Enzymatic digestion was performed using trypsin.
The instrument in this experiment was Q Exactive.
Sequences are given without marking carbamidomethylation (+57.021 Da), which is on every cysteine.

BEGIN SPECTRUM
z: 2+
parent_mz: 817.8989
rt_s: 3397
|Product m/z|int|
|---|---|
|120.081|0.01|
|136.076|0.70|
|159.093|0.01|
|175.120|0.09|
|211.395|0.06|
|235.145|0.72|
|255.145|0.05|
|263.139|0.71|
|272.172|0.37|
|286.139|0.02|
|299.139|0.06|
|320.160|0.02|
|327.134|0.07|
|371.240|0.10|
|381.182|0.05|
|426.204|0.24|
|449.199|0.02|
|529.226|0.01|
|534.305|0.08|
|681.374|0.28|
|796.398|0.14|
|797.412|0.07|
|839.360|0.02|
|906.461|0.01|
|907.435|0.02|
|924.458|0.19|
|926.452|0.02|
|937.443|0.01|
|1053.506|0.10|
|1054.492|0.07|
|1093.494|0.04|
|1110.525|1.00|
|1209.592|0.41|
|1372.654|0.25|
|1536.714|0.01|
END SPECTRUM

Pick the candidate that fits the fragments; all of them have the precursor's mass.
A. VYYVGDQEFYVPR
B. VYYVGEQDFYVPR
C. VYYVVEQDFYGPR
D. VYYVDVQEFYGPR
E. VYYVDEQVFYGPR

Choice B, VYYVGEQDFYVPR.

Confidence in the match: confident, 99%
Fragment matches:
120.081,Imm-F
136.076,Imm-Y
175.120,y1
235.145,a2
255.145,y2-NH3
263.139,b2
272.172,y2
286.139,internal VGE
299.139,internal YY-CO
320.160,internal YVG
327.134,internal YY
371.240,y3
426.204,b3
534.305,y4
681.374,y5
796.398,y6
907.435,y7-NH3
924.458,y7
1053.506,y8
1093.494,y9-NH3
1110.525,y9
1209.592,y10
1372.654,y11